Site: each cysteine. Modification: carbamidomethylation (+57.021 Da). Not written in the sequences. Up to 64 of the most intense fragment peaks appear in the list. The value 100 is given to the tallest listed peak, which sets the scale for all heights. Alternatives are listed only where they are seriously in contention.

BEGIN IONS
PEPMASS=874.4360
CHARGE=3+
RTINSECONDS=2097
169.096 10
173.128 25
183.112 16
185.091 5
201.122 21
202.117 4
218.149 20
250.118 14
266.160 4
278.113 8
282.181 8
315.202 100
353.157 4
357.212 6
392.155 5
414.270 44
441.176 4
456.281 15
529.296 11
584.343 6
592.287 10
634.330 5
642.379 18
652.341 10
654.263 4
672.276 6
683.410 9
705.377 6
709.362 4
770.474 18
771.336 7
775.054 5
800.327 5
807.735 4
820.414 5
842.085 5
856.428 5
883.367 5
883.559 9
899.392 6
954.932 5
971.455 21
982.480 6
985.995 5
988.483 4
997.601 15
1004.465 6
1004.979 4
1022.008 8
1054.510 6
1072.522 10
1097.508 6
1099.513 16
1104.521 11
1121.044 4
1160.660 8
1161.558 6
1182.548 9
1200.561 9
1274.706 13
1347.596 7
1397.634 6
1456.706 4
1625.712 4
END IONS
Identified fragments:
218.149  y2 +AK
315.202  y3 +P
414.270  y4 +V
529.296  y5 +D
642.379  y6 +L
770.474  y7 +K
883.559  y8 +L
997.601  y9 +N
1160.660  y10 +Y
1274.706  y11 +N
1161.558  y21(2+)
807.735  y22(3+) +V
201.122  b2 +VT
357.212  b4 +VG
652.341  b7 +GTH
709.362  b8 +G
856.428  b9 +F
971.455  b10 +D
1099.513  b11 +Q
1200.561  b12 +T
1347.596  b13 +M(ox)
1104.521  b20(2+)
183.112  b2-18
282.181  b3-18
634.330  b7-18
1182.548  b12-18
1397.634  b14-64
173.128  a2
169.096  int. PA
250.118  int. NY-28
278.113  int. NY
353.157  int. GGTH
392.155  int. NYN
456.281  int. KLDV
Best hit: VTVGGTHGFDQTM(ox)NYNLKLDVPAK [very strong]
Chemical formula: C115H181N31O37S | Monoisotopic mass: 2620.2955 Da | Error: -3.6 ppm | Bonds covered: 19 of 23 | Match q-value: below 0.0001 | Protein match: AsmA family protein (Fjoh_1716, A5FJ68) | Neutral mass: 2620.286 Da | Residues the ladder does not order: V1-T2, G5-H7, A23-K24

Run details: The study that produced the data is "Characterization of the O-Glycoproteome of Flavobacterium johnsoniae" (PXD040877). The specimen is from Flavobacterium johnsoniae UW101. The sample: strain: UW101; extract: SDS-PAGE gel bands, trypsin digest. The proteins underwent trypsin digestion. Instrument | Orbitrap Fusion Lumos.